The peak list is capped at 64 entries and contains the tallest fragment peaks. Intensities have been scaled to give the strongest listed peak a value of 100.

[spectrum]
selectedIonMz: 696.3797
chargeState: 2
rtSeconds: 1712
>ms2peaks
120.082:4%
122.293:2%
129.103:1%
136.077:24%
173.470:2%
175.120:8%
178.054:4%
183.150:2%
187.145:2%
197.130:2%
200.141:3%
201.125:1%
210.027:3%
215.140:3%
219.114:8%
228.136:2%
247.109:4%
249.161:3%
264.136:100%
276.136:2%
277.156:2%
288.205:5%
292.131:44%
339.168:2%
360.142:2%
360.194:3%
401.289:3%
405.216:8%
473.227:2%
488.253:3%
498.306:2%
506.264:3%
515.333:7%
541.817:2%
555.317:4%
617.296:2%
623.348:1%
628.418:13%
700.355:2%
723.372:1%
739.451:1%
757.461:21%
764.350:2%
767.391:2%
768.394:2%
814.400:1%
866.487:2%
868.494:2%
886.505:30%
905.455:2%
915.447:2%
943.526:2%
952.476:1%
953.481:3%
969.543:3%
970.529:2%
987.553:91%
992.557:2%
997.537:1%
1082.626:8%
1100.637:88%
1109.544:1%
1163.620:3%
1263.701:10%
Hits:
#1 [+57.0215]-AYLTEELNIIR	probable
Intensity explained: 88%
Cleavages seen: 10 of 10
Measured neutral mass: 1390.745 Da
Residues whose order the peaks leave open: none
Peak labels:
immonium Y	136.077
y1	175.120
internal LT-CO	187.145
internal LT-H2O	197.130
internal LN-CO	200.141
internal LT	215.140
internal LN	228.136
internal YL-CO	249.161
a2	264.136
internal YL	277.156
y2	288.205
b2	292.131
internal TEE	360.142
y3	401.289
b3	405.216
internal LTEE	473.227
b4-H2O	488.253
y4-NH3	498.306
b4	506.264
y4	515.333
y9-H2O^2+	541.817
b5-H2O	617.296
y10-H2O^2+	623.348
y5	628.418
y6-H2O	739.451
y6	757.461
b6	764.350
y7-H2O	868.494
y7	886.505
y8-H2O	969.543
y8-NH3	970.529
y8	987.553
y9-H2O	1082.626
y9	1100.637
y10	1263.701

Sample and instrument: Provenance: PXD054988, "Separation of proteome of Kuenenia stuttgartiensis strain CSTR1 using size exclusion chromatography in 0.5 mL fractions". The biological source of the sample is Candidatus Kuenenia stuttgartensis. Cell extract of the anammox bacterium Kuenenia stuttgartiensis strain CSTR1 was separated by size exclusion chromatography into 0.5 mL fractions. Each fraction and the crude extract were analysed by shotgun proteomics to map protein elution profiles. Experimental condition: run type: fraction series; strain: CSTR1; material: cell extract; extract: size exclusion fraction F3 (0.5 mL); fraction: F3. The protease used was trypsin. Instrument and fragmentation method: Orbitrap Fusion, HCD.